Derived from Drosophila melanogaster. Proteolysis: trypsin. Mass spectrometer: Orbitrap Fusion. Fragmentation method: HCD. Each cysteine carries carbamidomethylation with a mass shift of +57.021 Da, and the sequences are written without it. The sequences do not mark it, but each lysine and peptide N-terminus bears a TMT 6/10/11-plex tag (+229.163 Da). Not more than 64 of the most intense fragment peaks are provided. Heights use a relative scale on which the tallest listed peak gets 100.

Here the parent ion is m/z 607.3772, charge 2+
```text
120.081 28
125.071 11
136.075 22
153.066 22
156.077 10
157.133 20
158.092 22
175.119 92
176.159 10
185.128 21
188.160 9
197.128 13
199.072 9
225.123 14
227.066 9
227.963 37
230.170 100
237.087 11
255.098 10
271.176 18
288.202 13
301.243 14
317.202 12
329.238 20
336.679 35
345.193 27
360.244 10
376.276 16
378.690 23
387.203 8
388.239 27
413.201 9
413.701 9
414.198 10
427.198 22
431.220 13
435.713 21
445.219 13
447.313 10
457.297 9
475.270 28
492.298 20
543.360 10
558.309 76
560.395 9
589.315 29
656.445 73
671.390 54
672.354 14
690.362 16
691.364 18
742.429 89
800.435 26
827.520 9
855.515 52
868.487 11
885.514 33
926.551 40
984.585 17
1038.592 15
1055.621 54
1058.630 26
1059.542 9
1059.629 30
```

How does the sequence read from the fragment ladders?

Precursor m/z 607.3772, charge 2+, neutral mass 1212.740 Da.

y ions, from the C-terminus, starting at water plus a proton (19.018):
y1 175.119: +156.101 = R
y2 288.202: +113.083 = L/I
y 543.360: +255.158 = a mass that would fit R + V
y 656.445: +113.085 = L/I
y 885.514: +229.069 = a mass that would fit D + N
Gap from the last y ion to MH+: 328.23 = V with the terminal +229.16

The b series goes from the N-terminus, and its starting value is a proton (1.007):
b1 329.238: +328.231 = V with the terminal +229.16
b3 558.309: +229.071 = a mass that would fit D + N
b4 671.390: +113.081 = L/I
b5 742.429: +71.039 = A
b6 855.515: +113.086 = L/I
b7 926.551: +71.036 = A
Gap from the last b ion to MH+ - H2O: 269.19 = a mass that would fit L/I + R

Sequence with mass gaps: V[229.071 Da]LALALR. Mass does not tell L from I, so L stands for either.

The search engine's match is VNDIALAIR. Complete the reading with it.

The gap of 229.071 is ND, calculated 229.070.
Whole peptide: calculated 1212.739 Da, measured 1212.740.

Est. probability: 0.99
Peak identities: 230.170 is cleaved tag | 175.119 is y1 | 742.429 is b5 | 558.309 is b3 | 656.445 is y6 | 671.390 is b4 | 855.515 is b6 | 926.551 is b7 | 885.514 is y8 | 158.092 is y1-NH3 | 329.238 is b1 | 271.176 is y2-NH3 | 301.243 is a1 | 288.202 is y2 | 868.487 is y8-NH3 | 543.360 is y5 | 414.198 is internal NDIA | 827.520 is a6